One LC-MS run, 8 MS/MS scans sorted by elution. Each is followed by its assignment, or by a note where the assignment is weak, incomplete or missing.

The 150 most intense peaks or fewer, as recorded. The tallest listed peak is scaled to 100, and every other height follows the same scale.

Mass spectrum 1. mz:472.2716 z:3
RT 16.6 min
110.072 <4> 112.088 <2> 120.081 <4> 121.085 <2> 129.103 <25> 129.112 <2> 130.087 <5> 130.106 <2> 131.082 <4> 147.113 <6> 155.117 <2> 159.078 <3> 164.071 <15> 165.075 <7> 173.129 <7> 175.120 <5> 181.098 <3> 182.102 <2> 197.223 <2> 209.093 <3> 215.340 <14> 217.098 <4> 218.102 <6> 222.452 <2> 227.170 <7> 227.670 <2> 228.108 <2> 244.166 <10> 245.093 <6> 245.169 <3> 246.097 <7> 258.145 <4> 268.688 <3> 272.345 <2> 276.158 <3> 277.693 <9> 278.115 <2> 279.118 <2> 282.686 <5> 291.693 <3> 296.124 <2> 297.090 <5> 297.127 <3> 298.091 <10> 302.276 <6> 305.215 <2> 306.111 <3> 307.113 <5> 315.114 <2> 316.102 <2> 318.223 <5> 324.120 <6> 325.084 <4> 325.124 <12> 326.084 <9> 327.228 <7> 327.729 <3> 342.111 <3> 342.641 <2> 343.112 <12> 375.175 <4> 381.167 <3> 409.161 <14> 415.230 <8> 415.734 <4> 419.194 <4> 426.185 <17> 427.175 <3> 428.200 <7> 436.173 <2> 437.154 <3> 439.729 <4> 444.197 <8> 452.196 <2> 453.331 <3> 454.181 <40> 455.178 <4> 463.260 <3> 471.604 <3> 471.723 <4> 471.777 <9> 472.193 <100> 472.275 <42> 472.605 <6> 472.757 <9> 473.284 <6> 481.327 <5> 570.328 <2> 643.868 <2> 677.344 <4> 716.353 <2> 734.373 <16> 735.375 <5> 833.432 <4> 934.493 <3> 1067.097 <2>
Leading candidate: RKPVTVGSGKEEK
Est. probability: 0.90
Also possible: nothing close
Interpreted peaks: 112.09 (R-NH3 immonium), 129.10 (y1-H2O+), 129.11 (a1+), 130.09 (y1-NH3+), 130.11 (y1-H2O+ isotope), 147.11 (y1+), 258.15 (y2-H2O+), 276.16 (y2+), 282.69 (b5-H2O++), 291.69 (b5++), 453.33 (a4+), 472.28 (precursor+++), 472.61 (precursor+++ isotope), 481.33 (b4+), 570.33 (b11++), 677.34 (y6+), 716.35 (y7-H2O+), 734.37 (y7+), 735.38 (y7+ isotope), 833.43 (y8+), 934.49 (y9+)

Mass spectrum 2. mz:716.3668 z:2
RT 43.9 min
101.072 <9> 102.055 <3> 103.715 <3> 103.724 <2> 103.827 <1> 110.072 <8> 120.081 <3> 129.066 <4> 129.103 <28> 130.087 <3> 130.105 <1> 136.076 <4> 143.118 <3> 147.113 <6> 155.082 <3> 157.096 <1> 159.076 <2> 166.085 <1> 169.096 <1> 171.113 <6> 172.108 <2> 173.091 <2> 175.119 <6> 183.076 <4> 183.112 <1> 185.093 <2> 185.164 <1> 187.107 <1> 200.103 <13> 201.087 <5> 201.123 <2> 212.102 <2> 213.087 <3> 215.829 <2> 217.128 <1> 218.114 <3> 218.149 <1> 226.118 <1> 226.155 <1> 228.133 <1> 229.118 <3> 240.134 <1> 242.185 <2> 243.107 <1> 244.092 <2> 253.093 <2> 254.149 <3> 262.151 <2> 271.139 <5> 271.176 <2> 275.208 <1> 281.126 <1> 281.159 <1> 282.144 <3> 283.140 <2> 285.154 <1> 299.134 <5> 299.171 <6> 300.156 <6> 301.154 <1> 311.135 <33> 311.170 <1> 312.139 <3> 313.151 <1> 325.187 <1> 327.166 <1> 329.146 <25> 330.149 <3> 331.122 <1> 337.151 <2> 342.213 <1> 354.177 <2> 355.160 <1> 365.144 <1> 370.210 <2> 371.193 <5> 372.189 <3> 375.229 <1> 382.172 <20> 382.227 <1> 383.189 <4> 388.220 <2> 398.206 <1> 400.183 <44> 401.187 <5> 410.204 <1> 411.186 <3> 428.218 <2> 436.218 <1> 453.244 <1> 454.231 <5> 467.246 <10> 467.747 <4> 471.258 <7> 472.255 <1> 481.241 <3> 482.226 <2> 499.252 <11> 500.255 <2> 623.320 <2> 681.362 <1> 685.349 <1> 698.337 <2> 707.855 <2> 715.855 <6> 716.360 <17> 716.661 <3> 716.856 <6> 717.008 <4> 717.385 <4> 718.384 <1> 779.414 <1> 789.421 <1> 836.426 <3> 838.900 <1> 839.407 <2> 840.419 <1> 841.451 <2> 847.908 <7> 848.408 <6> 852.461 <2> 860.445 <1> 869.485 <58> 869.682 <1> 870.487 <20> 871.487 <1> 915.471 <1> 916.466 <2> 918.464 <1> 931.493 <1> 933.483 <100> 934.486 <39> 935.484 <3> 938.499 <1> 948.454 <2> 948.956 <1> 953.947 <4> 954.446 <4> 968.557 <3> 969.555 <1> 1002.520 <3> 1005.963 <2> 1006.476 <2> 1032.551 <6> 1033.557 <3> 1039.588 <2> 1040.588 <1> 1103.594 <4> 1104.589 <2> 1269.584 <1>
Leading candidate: EAQAVPGGVM(ox)TLSR
Est. probability: 0.99
Also possible: nothing close
Interpreted peaks: 101.07 (Q immonium), 102.06 (a1+), 129.10 (GV-CO internal), 130.11 (GV-CO internal isotope), 143.12 (AV-CO internal), 155.08 (PG internal), 157.10 (GV internal), 171.11 (AV internal), 172.11 (AQ-CO internal), 173.09 (a2+), 175.12 (y1+), 183.08 (b2-H2O+), 183.11 (LS-H2O internal), 200.10 (AQ internal), 201.09 (b2+), 201.12 (LS internal), 212.10 (PGG internal), 254.15 (VPG internal), 262.15 (y2+), 271.14 (AQA internal), 299.17 (QAV internal), 301.15 (a3+), 311.14 (b3-H2O+), 311.17 (VPGG internal), 312.14 (b3-H2O+ isotope), 325.19 (AVPG internal), 329.15 (b3+), 330.15 (b3+ isotope), 370.21 (AQAV internal), 372.19 (a4+), 382.17 (b4-H2O+), 400.18 (b4+), 401.19 (b4+ isotope), 410.20 (y8-NH3++), 467.25 (y9++), 467.75 (y9++ isotope), 471.26 (a5+), 481.24 (b5-H2O+), 482.23 (b5-NH3+), 499.25 (b5+), 500.26 (b5+ isotope), 623.32 (y5+), 707.86 (precursor-NH3++), 779.41 (y7+), 836.43 (y8+), 869.49 (y9-CH4SO+), 870.49 (y9-CH4SO+ isotope), 871.49 (y9-CH4SO+ 2nd isotope), 915.47 (y9-H2O+), 933.48 (y9+), 934.49 (y9+ isotope), 935.48 (y9+ 2nd isotope), 968.56 (y10-CH4SO+), 969.56 (y10-CH4SO+ isotope), 1032.55 (y10+), 1033.56 (y10+ isotope), 1039.59 (y11-CH4SO+), 1040.59 (y11-CH4SO+ isotope), 1103.59 (y11+), 1104.59 (y11+ isotope)

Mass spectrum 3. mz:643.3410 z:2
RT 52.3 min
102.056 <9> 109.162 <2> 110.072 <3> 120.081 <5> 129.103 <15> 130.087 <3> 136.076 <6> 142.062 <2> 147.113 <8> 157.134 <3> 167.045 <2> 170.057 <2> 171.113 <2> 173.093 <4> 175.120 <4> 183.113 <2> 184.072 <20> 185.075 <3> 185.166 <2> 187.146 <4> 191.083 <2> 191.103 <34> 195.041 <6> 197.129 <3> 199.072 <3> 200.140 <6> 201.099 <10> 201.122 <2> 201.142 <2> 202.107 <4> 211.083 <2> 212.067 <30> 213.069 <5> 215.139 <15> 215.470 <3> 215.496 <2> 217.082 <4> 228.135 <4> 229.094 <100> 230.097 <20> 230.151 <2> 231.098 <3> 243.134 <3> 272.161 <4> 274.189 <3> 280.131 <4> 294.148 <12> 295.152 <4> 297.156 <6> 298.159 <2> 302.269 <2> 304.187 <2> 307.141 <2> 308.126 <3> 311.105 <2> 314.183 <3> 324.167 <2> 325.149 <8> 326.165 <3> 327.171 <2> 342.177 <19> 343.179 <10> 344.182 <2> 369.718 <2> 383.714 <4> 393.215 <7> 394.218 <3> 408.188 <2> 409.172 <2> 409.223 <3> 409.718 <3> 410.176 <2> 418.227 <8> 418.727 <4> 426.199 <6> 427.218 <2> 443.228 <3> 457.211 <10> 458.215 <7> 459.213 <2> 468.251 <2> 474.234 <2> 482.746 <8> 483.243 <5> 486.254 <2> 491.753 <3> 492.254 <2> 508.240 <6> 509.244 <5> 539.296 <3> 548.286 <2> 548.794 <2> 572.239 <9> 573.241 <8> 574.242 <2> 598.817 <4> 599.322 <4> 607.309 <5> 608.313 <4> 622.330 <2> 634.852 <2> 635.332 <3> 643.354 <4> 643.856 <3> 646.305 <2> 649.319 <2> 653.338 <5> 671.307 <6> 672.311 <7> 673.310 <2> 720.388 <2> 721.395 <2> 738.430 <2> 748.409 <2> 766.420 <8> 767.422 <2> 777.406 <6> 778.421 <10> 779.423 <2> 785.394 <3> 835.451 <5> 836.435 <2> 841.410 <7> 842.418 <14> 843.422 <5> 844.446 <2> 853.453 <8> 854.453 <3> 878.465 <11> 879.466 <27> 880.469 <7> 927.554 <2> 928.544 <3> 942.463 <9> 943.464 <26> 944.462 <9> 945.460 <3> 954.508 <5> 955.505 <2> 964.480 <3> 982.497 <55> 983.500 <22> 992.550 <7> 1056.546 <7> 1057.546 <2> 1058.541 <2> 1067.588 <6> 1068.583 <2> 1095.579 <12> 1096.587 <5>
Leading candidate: EGRPVNLSEITA
Est. probability: 0.95
Also possible: nothing close
Interpreted peaks: 102.06 (a1+), 173.09 (y2-H2O+), 191.10 (y2+), 304.19 (y3+), 344.18 (EIT internal), 383.71 (b7++), 418.23 (b8-H2O++), 418.73 (b8-H2O++ isotope), 482.75 (b9-H2O++), 483.24 (b9-H2O++ isotope), 491.75 (b9++), 492.25 (b9++ isotope), 539.30 (b5+), 598.82 (b11++), 599.32 (b11++ isotope), 635.33 (b6-H2O+), 653.34 (b6+), 738.43 (a7+), 748.41 (b7-H2O+), 766.42 (b7+), 767.42 (b7+ isotope), 835.45 (b8-H2O+), 836.44 (b8-NH3+), 853.45 (b8+), 854.45 (b8+ isotope), 964.48 (b9-H2O+), 982.50 (b9+), 983.50 (b9+ isotope), 1067.59 (a10+), 1068.58 (a10+ isotope), 1095.58 (b10+), 1096.59 (b10+ isotope)
Likely also present: NNITGLVDYM(ox)K [z=2] - 147.11 (y1+), 229.09 (b2+), 294.15 (y2+), 342.18 (b3+), 443.23 (b4+), 457.21 (y3+), 572.24 (y4+), 671.31 (y5+), 841.41 (y7+), 942.46 (y8+)

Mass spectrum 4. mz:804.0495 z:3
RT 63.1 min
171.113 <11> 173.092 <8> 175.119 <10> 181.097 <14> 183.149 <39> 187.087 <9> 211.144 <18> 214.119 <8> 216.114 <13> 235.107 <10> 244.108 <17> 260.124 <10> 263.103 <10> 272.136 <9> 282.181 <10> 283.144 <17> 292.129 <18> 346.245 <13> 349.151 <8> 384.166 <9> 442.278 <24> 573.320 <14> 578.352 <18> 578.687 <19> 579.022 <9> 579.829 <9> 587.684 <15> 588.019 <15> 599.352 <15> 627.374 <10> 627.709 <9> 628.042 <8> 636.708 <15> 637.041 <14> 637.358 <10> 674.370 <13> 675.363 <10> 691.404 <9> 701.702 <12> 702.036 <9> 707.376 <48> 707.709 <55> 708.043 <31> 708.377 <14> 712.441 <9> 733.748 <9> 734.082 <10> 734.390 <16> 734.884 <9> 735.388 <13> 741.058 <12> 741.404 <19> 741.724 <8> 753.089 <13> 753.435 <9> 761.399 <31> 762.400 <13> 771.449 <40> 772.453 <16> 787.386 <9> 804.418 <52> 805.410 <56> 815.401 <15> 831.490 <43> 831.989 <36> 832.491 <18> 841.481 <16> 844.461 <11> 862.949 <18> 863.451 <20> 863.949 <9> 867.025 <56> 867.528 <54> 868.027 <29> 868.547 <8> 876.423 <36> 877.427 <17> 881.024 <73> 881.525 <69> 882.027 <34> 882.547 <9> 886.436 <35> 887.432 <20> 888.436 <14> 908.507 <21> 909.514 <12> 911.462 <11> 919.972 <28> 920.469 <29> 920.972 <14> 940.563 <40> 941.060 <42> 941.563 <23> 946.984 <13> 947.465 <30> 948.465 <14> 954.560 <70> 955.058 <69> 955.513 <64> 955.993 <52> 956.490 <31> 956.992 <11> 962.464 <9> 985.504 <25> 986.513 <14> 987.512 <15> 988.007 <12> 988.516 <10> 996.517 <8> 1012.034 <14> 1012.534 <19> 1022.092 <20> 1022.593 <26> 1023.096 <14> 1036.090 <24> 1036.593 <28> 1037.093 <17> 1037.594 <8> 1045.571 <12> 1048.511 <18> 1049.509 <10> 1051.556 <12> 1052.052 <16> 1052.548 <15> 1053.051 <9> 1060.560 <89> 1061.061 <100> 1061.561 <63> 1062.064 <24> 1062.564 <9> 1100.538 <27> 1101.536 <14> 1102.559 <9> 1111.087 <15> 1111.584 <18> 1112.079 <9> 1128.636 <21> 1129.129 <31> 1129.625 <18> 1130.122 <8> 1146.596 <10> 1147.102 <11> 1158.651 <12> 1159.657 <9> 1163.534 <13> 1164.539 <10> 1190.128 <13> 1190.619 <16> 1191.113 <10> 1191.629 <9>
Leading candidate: VNSGRDSVAVDFDTADSTMGPLR
Est. probability: 0.99
Also possible: nothing close
Interpreted peaks: 175.12 (y1+), 214.12 (b2+), 283.14 (b3-H2O+), 442.28 (y4+), 573.32 (y5+), 674.37 (y6+), 761.40 (y7+), 762.40 (y7+ isotope), 815.40 (b8+), 876.42 (y8+), 877.43 (y8+ isotope), 886.44 (b9+), 887.43 (b9+ isotope), 888.44 (b9+ 2nd isotope), 947.47 (y9+), 948.47 (y9+ isotope), 985.50 (b10+), 986.51 (b10+ isotope), 987.51 (b10+ 2nd isotope), 988.52 (b10+ 3rd isotope), 1048.51 (y10+), 1049.51 (y10+ isotope), 1100.54 (b11+), 1101.54 (b11+ isotope), 1163.53 (y11+), 1164.54 (y11+ isotope)

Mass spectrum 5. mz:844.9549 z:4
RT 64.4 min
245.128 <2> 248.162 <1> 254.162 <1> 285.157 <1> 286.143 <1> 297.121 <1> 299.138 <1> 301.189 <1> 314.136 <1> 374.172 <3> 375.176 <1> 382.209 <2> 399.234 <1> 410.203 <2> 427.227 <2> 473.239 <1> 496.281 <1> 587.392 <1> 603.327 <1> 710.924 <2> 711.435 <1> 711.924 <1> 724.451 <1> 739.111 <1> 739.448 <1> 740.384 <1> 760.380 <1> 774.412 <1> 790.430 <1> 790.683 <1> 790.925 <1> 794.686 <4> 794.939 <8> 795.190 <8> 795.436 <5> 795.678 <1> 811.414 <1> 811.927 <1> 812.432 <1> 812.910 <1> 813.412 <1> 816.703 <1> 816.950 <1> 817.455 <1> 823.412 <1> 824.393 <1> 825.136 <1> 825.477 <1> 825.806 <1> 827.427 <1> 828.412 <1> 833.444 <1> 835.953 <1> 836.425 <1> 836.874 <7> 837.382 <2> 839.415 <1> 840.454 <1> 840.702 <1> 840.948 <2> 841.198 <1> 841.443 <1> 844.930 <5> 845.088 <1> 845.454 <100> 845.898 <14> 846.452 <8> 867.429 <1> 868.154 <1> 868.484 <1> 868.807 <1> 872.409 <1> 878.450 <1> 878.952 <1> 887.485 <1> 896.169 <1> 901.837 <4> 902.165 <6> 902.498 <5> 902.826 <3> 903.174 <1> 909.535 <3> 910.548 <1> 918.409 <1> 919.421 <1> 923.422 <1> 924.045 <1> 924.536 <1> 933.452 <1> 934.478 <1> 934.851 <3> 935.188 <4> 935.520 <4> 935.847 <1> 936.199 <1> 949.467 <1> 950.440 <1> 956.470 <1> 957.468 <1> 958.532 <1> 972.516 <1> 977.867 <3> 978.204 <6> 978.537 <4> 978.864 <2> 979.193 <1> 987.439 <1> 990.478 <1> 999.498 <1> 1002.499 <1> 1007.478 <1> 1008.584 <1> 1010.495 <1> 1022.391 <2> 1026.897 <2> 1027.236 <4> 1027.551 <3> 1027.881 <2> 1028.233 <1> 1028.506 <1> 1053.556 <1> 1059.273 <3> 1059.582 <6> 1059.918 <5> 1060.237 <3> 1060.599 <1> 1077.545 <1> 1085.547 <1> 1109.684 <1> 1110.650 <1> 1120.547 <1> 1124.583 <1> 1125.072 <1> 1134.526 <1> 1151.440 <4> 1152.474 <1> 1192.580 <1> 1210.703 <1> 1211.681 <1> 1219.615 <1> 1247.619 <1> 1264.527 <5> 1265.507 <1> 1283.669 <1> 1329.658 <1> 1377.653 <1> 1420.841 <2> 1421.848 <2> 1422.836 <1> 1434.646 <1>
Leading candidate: NSPFEVTEEEVRLPGSGKPITTVGQHTVLVR
Est. probability: 0.90
Also possible: nothing close
Interpreted peaks: 299.14 (b3+), 496.28 (y9-NH3++), 587.39 (y5+), 710.92 (y13++), 724.45 (y6+), 739.11 (y21+++), 739.45 (y21+++ isotope), 794.69 (y29++++), 794.94 (y29++++ isotope), 795.19 (y29++++ 2nd isotope), 795.44 (y29++++ 3rd isotope), 825.14 (y23+++), 825.48 (y23+++ isotope), 825.81 (y23+++ 2nd isotope), 840.45 (precursor-H2O++++), 840.70 (precursor-NH3++++), 840.95 (precursor-NH3++++ isotope), 841.20 (precursor-NH3++++ 2nd isotope), 841.44 (precursor-NH3++++ 3rd isotope), 868.15 (y24+++), 868.48 (y24+++ isotope), 901.84 (y25+++), 902.17 (y25+++ isotope), 902.50 (y25+++ 2nd isotope), 902.83 (y25+++ 3rd isotope), 909.54 (y8+), 924.05 (y18++), 934.85 (y26+++), 935.19 (y26+++ isotope), 935.52 (y26+++ 2nd isotope), 935.85 (y26+++ 3rd isotope), 977.87 (y27+++), 978.20 (y27+++ isotope), 978.54 (y27+++ 2nd isotope), 978.86 (y27+++ 3rd isotope), 1008.58 (y9+), 1026.90 (y28+++), 1027.24 (y28+++ isotope), 1210.70 (y11+), 1420.84 (y13+), 1421.85 (y13+ isotope)

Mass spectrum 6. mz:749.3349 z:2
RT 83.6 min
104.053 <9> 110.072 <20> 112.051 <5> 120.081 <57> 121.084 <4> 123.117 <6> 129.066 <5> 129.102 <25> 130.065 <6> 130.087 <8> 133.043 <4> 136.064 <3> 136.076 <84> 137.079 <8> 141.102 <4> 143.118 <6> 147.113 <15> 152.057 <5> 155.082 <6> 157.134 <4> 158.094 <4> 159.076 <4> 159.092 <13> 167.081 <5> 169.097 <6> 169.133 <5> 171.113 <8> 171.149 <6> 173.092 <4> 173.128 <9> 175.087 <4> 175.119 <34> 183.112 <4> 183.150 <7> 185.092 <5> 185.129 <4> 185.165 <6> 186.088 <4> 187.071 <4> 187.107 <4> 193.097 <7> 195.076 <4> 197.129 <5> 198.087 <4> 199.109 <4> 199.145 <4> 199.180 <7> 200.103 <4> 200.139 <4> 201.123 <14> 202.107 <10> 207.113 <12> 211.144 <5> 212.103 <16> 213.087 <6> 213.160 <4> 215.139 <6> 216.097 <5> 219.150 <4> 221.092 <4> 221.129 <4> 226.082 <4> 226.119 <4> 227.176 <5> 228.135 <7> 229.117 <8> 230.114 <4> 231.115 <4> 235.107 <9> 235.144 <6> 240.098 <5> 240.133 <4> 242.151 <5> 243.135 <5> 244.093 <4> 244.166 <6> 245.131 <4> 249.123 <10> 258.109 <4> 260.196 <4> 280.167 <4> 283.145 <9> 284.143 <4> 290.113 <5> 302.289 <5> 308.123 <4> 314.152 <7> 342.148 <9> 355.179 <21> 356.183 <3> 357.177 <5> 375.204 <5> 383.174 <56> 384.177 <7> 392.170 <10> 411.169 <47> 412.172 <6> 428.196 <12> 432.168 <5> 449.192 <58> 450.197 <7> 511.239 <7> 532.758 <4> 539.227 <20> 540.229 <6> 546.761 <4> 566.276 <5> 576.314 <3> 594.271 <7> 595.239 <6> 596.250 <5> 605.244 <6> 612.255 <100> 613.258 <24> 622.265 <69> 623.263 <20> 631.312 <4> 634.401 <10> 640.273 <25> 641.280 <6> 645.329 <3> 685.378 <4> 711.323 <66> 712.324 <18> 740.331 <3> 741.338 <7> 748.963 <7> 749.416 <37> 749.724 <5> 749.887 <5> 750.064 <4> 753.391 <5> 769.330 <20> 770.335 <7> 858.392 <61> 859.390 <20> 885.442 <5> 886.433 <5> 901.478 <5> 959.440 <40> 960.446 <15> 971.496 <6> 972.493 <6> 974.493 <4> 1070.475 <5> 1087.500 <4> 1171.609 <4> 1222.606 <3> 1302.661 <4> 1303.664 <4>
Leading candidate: not identified

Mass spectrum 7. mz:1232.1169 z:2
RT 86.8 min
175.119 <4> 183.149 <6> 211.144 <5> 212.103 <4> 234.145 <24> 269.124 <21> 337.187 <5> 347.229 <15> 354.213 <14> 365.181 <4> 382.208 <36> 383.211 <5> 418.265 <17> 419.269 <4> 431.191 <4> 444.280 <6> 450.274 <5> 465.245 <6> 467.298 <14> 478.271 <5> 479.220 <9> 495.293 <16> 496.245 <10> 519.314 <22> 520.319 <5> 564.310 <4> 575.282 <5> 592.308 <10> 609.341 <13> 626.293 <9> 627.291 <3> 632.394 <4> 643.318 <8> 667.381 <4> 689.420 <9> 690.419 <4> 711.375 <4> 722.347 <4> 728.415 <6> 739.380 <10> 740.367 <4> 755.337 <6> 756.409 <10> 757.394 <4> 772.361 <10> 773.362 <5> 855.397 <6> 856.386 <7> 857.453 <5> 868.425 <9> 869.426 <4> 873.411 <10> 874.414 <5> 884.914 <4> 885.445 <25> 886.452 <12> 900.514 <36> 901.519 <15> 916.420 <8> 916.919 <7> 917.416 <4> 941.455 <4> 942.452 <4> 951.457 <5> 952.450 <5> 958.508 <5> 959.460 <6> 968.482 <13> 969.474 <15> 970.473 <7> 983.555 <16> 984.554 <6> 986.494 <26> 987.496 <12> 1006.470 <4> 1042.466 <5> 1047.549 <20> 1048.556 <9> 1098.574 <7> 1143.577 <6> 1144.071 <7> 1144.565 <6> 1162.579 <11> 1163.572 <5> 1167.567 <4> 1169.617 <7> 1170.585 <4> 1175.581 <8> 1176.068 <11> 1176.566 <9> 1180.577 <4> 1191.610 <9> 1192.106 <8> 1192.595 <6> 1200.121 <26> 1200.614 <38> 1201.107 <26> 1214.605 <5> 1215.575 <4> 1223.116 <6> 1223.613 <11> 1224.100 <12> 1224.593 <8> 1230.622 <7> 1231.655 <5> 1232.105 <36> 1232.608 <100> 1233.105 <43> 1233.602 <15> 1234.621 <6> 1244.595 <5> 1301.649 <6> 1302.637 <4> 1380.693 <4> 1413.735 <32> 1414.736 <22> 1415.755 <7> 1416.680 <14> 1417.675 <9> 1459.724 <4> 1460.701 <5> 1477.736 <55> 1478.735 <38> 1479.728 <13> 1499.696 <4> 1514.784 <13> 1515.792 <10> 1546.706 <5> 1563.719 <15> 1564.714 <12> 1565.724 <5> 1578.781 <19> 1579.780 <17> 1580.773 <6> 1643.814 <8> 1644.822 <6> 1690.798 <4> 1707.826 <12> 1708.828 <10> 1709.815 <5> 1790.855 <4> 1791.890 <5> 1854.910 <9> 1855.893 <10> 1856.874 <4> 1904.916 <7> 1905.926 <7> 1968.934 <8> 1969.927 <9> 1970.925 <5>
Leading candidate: LPGNLNFETPFADM(ox)PNGLTAISK
Est. probability: 0.99
Also possible: nothing close
Interpreted peaks: 183.15 (a2+), 211.14 (b2+), 212.10 (PN internal), 234.15 (y2+), 269.12 (PGN internal), 347.23 (y3+), 354.21 (a4+), 365.18 (b4-NH3+), 382.21 (b4+), 383.21 (b4+ isotope), 418.27 (y4+), 419.27 (y4+ isotope), 431.19 (PFAD internal), 467.30 (a5+), 478.27 (b5-NH3+), 495.29 (b5+), 519.31 (y5+), 520.32 (y5+ isotope), 592.31 (b6-NH3+), 609.34 (b6+), 632.39 (y6+), 643.32 (PGNLNF internal), 689.42 (y7+), 690.42 (y7+ isotope), 756.41 (b7+), 857.45 (a8+), 868.43 (b8-NH3+), 869.43 (b8-NH3+ isotope), 885.45 (b8+), 886.45 (b8+ isotope), 900.51 (y9+), 901.52 (y9+ isotope), 968.48 (b9-H2O+), 969.47 (b9-NH3+), 970.47 (b9-NH3+ isotope), 983.56 (y10-CH4SO+), 984.55 (y10-CH4SO+ isotope), 986.49 (b9+), 987.50 (b9+ isotope), 1047.55 (y10+), 1048.56 (y10+ isotope), 1098.57 (y11-CH4SO+), 1143.58 (y22-CH4SO++), 1144.07 (y22-CH4SO++ isotope), 1144.57 (y22-CH4SO++ 2nd isotope), 1162.58 (y11+), 1163.57 (y11+ isotope), 1169.62 (y12-CH4SO+), 1175.58 (y22++), 1200.12 (precursor-CH4SO++), 1200.61 (precursor-CH4SO++ isotope), 1201.11 (precursor-CH4SO++ 2nd isotope), 1223.12 (precursor-H2O++), 1223.61 (precursor-NH3++), 1301.65 (b12+), 1380.69 (y13+), 1413.74 (y14-CH4SO+), 1414.74 (y14-CH4SO+ isotope), 1416.68 (b13+), 1417.68 (b13+ isotope), 1459.72 (y14-H2O+), 1460.70 (y14-NH3+), 1477.74 (y14+), 1478.74 (y14+ isotope), 1479.73 (y14+ 2nd isotope), 1514.78 (y15-CH4SO+), 1515.79 (y15-CH4SO+ isotope), 1563.72 (b14+), 1564.71 (b14+ isotope), 1565.72 (b14+ 2nd isotope), 1578.78 (y15+), 1579.78 (y15+ isotope), 1580.77 (y15+ 2nd isotope), 1690.80 (y16-NH3+), 1707.83 (y16+), 1708.83 (y16+ isotope), 1854.91 (y17+), 1968.93 (y18+), 1969.93 (y18+ isotope), 1970.93 (y18+ 2nd isotope)

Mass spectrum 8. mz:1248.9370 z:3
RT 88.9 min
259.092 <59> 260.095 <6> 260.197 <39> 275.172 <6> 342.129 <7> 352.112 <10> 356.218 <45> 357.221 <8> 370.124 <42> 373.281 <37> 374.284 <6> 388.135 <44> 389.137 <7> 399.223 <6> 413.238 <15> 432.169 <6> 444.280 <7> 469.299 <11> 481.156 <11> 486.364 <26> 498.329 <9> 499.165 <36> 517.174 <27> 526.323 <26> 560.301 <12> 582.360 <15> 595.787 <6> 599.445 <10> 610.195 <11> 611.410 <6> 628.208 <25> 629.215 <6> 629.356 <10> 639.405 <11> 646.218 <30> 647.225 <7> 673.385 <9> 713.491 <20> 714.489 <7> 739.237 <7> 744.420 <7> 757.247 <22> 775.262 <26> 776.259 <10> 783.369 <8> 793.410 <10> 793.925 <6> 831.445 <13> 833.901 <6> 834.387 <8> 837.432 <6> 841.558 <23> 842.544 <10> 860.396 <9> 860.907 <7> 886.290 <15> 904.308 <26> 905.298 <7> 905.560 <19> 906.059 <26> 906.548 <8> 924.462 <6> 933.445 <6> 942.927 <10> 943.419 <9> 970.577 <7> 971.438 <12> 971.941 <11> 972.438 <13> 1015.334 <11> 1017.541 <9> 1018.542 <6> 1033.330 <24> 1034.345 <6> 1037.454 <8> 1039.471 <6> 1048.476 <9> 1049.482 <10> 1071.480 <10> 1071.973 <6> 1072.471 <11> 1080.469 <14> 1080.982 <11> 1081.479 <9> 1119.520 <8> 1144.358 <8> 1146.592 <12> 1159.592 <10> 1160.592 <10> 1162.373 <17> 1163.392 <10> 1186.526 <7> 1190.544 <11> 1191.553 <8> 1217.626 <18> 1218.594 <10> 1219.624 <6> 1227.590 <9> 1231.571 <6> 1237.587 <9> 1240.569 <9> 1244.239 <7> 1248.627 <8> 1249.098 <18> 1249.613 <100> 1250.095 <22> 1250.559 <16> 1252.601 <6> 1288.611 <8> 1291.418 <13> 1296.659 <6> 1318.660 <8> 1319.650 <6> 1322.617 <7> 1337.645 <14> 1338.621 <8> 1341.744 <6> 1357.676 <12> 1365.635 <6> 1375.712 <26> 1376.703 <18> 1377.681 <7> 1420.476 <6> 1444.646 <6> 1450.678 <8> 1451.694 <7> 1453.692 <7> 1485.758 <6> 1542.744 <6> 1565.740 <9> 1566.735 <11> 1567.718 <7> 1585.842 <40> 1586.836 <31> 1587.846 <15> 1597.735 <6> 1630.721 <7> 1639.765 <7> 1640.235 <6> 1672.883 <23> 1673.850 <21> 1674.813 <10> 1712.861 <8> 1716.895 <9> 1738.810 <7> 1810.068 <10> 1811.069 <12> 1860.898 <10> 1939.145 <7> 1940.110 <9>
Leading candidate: LGLM(ox)DHLHDAAFLDTAM(ox)GMSPLGTAESVSALGLDGAK
Est. probability: 0.98
Also possible: nothing close
Interpreted peaks: 275.17 (y3+), 399.22 (LGLD internal), 560.30 (y6+), 595.79 (b11++), 673.39 (y7+), 744.42 (y8+), 783.37 (b14++), 793.41 (y17++), 831.45 (y9+), 833.90 (b15++), 860.40 (b16-H2O++), 933.45 (b8+), 942.93 (b17++), 971.44 (b18++), 971.94 (b18++ isotope), 972.44 (b18++ 2nd isotope), 1017.54 (y11+), 1018.54 (y11+ isotope), 1048.48 (b9+), 1049.48 (b9+ isotope), 1071.48 (b20-H2O++), 1071.97 (b20-H2O++ isotope), 1072.47 (b20-H2O++ 2nd isotope), 1080.47 (b20++), 1119.52 (b10+), 1146.59 (y12+), 1190.54 (b11+), 1191.55 (b11+ isotope), 1217.63 (y13+), 1227.59 (precursor-CH4SO+++), 1318.66 (y14+), 1337.65 (b12+), 1357.68 (y15-H2O+), 1375.71 (y15+), 1450.68 (b13+), 1565.74 (b14+), 1566.74 (b14+ isotope), 1585.84 (y17+), 1586.84 (y17+ isotope), 1587.85 (y17+ 2nd isotope), 1672.88 (y18+), 1860.90 (y20+)

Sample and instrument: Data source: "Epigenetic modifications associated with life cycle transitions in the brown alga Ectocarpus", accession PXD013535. Taxonomy: Ectocarpus siliculosus. Recorded for this sample: strain: Ec32; material: histones from isolated nuclei; extract: acid-extracted histones, SDS-PAGE gel band, protease digest. The proteins underwent trypsin digestion. Note that the data were acquired on Q Exactive HF-X with HCD fragmentation.